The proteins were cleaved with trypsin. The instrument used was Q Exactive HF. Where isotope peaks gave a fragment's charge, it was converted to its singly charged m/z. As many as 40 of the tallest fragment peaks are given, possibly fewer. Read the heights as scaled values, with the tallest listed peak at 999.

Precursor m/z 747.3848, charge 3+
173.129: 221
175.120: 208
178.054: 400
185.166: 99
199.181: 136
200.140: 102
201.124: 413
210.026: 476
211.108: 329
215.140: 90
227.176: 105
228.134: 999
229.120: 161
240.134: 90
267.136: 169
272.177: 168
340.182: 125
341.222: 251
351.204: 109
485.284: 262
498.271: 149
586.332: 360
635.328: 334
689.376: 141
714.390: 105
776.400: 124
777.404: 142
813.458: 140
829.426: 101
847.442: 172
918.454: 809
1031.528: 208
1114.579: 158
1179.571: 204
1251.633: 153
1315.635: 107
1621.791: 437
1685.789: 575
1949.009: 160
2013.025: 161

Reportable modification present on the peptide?
Yes, the peptide bears carbamidomethylation on C7 and oxidation on M10.

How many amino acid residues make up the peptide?
It contains 19 residues.

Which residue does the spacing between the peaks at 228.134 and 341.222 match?
For a gap of 113.088, the match is leucine or isoleucine (L/I), with residue mass 113.084.

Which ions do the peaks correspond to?
b2: 228.134
y8: 918.454
y14: 1685.789
y14-CH4SO: 1621.791
y5: 635.328
b2-NH3: 211.108
b3: 341.222
y9: 1031.528
y17: 2013.025
y17-CH4SO: 1949.009
y10-CH4SO: 1114.579
y11-CH4SO: 1251.633
y4: 498.271
int LL-CO: 199.181
y3: 351.204
y11: 1315.635
int LL: 227.176
a2: 200.140
int LT: 215.140

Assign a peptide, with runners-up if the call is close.
VQLLTPC(cam)LHM(ox)LPADHFGFK
Posterior probability: 0.98